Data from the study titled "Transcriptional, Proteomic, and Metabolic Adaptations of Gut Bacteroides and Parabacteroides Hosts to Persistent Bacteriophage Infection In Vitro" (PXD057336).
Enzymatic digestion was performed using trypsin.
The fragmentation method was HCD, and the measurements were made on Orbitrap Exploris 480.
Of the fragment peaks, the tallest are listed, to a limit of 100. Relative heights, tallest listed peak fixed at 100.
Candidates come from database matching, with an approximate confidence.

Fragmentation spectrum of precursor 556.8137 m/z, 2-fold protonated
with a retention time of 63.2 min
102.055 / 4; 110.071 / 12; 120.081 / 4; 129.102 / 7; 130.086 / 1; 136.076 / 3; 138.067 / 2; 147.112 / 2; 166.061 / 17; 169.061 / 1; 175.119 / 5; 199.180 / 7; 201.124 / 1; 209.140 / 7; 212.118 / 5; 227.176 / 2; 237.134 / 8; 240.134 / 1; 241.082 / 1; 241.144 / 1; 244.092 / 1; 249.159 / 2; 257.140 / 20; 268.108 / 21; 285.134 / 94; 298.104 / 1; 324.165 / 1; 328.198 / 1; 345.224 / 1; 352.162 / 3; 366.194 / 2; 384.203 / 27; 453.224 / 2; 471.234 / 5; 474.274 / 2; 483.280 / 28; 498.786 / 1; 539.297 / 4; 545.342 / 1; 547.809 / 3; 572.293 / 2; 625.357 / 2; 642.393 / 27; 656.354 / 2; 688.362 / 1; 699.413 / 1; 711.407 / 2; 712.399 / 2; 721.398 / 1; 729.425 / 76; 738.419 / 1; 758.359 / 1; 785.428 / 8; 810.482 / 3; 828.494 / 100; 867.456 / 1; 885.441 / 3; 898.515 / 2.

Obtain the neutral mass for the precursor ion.
Mass (neutral) 1111.613 Da, computed as (m/z − 1.00728) × 2.

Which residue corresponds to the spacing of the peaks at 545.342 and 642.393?
Spacing 97.051 -> proline (P), residue mass 97.053.

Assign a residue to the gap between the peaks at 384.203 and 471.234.
It works out to 87.031, which fits serine (S) (residue mass 87.032).

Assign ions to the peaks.
y1 = 175.12 | y3 = 345.22 | y5 = 545.34 | y6 = 642.39 | y7 = 729.43 | y8 = 828.49 | y9^2+ = 483.28 | b2 = 285.13 | b3 = 384.20 | b4 = 471.23 | y3-17 = 328.20 | y7-17 = 712.40 | y8-18 = 810.48 | y9-18^2+ = 474.27 | b3-18 = 366.19 | b4-18 = 453.22 | a2 = 257.14 | parent-18^2+ = 547.81 | int SI = 201.12 | int HV-28 = 209.14 | int HV = 237.13 | int HVS = 324.17 | Imm-H = 110.07 | Imm-F = 120.08

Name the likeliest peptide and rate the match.
1) FHVSPSIGIR (0.99)

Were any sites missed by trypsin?
None present.

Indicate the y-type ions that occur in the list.
y1, y3, y5, y6, y7, y8 and y9.

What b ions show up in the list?
b2, b3 and b4.